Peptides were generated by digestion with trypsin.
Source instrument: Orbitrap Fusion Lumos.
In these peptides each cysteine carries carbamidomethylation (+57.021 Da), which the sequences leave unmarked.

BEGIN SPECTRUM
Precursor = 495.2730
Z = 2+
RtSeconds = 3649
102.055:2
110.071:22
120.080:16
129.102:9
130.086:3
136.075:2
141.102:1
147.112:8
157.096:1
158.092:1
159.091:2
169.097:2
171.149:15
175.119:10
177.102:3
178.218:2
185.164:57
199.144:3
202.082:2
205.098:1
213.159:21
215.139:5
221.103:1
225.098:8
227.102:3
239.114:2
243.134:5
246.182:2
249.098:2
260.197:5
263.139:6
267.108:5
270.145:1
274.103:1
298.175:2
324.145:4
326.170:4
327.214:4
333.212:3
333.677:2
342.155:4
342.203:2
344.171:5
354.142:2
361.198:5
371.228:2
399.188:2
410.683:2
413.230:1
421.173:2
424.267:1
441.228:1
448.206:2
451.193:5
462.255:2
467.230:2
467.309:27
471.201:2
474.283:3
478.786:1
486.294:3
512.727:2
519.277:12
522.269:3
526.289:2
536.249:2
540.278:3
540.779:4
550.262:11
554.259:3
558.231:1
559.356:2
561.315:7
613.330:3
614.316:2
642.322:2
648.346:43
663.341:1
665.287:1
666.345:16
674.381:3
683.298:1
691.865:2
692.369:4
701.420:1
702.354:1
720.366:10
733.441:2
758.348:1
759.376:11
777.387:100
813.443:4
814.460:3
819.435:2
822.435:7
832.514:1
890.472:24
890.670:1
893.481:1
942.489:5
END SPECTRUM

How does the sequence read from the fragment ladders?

Converting the precursor at m/z 495.2730 (2+) to neutral mass gives 988.531 Da.

Starting from water plus a proton (19.018), the y series reads from the C-terminus:
y1 175.119: +156.101 = R
y2 361.198: +186.079 = W
y3 474.283: +113.085 = L/I
y4 561.315: +87.032 = S
y5 648.346: +87.031 = S
y6 777.387: +129.041 = E
y7 890.472: +113.085 = L/I
MH+ exceeds the last y ion by 99.07, corresponding to V

Beginning at a proton (1.007), read the b ions from the N-terminus:
b2 213.159: +212.152 = tentatively L/I + V, order unknown
b3 342.203: +129.044 = E

The matching sequence is VLESSLWR, which has a calculated mass of 988.534 Da. Note that the steps do not separate L from I.

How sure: 99%
Identified fragments: 102.055: E immonium, 158.092: y1-17, 159.091: W immonium, 175.119: y1, 185.164: a2, 213.159: b2, 215.139: int. LE-28, 243.134: int. LE, 342.203: b3, 344.171: y2-17, 361.198: y2, 474.283: y3, 561.315: y4, 648.346: y5, 759.376: y6-18, 777.387: y6, 890.472: y7